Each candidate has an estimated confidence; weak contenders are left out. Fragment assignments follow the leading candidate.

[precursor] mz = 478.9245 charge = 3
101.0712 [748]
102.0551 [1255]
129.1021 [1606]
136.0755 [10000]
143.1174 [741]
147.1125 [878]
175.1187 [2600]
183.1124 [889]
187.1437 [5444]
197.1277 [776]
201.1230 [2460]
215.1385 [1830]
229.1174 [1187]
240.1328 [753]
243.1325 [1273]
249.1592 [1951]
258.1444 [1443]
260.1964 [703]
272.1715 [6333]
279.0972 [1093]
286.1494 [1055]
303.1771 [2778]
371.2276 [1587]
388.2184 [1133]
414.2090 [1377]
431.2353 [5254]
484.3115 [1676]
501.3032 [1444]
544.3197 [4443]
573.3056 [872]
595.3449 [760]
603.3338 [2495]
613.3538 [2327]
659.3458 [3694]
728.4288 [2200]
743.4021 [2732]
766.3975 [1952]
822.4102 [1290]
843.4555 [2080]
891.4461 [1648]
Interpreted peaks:
175.12	y1
303.18	y2
431.24	y3
544.32	y4
659.35	y5
822.41	y6
258.14	b2
371.23	b3
484.31	b4
613.35	b5
891.45	b7
286.15	y2-NH3
414.21	y3-NH3
240.13	b2-H2O
595.34	b5-H2O
201.12	internal DL-CO
215.14	internal EL-CO
229.12	internal DL
243.13	internal EL
279.10	internal YD
101.07	Imm-Q
102.06	Imm-E
136.08	Imm-Y
Top hit: KELLEYDLQQR
Estimated probability: 99%
Chemical formula: C63H103N17O21
Calculated monoisotopic mass: 1433.7514 Da
Explained intensity: 61%
Backbone bonds with an ion: 9 of 10
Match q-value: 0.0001
Organism: Homo sapiens
Order not fixed by the main ion series: K1-E2

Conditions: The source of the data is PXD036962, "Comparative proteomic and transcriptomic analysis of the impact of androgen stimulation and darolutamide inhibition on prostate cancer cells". Organism: Homo sapiens. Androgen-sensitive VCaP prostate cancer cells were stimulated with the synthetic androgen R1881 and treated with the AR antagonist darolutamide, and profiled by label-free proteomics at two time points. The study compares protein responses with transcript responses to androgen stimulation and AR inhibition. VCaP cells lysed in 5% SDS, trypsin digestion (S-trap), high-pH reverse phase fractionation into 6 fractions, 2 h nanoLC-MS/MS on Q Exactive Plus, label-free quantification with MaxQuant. Recorded for this sample: strain: VCaP; material: prostate cancer cell line. Protein digestion was performed with trypsin. Tandem mass spectra were obtained on Q Exactive Plus by means of HCD fragmentation.